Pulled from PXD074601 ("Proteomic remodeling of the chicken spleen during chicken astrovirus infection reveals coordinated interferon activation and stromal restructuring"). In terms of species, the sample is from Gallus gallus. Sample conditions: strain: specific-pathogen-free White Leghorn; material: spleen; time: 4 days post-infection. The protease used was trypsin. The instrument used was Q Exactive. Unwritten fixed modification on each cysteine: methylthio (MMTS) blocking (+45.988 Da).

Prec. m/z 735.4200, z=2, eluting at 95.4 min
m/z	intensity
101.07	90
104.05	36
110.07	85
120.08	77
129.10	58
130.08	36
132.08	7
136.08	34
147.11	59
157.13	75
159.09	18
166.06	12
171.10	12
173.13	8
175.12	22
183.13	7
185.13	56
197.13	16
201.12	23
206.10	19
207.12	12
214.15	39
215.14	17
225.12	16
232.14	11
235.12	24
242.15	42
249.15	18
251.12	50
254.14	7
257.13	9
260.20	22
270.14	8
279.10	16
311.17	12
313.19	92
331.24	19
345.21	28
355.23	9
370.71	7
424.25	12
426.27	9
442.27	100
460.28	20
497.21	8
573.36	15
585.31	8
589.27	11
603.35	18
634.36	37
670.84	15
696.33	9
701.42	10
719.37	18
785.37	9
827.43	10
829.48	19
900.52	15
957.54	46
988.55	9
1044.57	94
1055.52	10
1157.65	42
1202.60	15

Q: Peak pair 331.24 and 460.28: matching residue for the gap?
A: Taking the difference yields 129.04, in agreement with glutamate (E), residue mass 129.04.

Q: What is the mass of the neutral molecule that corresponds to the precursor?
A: M = (m/z − 1.00728) × 2 = 1468.825 Da.

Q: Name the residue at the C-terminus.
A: Lysine (K).

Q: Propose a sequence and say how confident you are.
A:
  AIQLSGAQQLEALK (confidence 99%)

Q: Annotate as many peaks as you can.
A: 147.11 (y1); 260.20 (y2); 331.24 (y3); 460.28 (y4); 573.36 (y5); 701.42 (y6); 829.48 (y7); 900.52 (y8); 957.54 (y9); 1044.57 (y10); 1157.65 (y11); 185.13 (b2); 313.19 (b3); 426.27 (b4); 442.27 (y4-H2O); 634.36 (y12-H2O^2); 157.13 (a2); 242.15 (internal IQ); 257.13 (internal QQ); 355.23 (internal IQL); 101.07 (immonium Q)